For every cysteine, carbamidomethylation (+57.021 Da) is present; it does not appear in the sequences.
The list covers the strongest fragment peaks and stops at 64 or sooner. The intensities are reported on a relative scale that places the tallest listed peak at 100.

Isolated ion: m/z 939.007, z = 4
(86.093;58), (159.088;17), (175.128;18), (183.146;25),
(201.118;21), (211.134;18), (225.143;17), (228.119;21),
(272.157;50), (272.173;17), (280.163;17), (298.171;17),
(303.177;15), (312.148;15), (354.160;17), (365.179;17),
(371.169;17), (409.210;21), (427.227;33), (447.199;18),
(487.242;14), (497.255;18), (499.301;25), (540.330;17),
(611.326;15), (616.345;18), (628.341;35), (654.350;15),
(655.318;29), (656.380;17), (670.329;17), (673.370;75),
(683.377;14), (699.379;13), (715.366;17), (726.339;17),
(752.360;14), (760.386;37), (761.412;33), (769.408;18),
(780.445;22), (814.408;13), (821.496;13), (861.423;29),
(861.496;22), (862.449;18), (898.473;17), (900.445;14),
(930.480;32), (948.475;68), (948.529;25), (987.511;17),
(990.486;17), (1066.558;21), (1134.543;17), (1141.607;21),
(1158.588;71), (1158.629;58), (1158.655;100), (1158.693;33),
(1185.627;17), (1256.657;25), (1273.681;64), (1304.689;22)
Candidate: SAILNEWTLTPLALSGLCPLSELDPLSTSGAELQR (90%)
Modified residues: only the fixed ones | Elemental formula: C165H270N42O55S | Intensity explained: 38% | Backbone bonds with an ion: 12 of 34 | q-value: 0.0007 | Species: Homo sapiens | Observed mass: 3751.999 Da | Order taken from the database: S1-I3, L4-N5, T8-L23, P25-L26, A31-L33, Q34-R35
Fragment annotation:
y6: 673.370
y9: 948.475
y12: 1273.681
y11: 1158.629
b3: 272.157
y7: 760.386
b6: 628.341
internal PLSE: 427.227
y9-H2O: 930.480
y8: 861.423
b5: 499.301
y12-NH3: 1256.657
y11-NH3: 1141.607
y5: 616.345
y17-NH3++: 898.473
y2: 303.177
b6-NH3: 611.326
b7: 814.408

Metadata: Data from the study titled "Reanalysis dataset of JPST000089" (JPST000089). In terms of species, the sample is from Homo sapiens. Peptides were identified with three search engines combined by a search-engine-independent score at 1% false discovery rate. Runs appear to be repeated analyses of one cell line without experimental groups. The sample: strain: TIG-120; material: dermal fibroblast cells. Proteolysis: trypsin. These spectra were measured on TripleTOF 5600.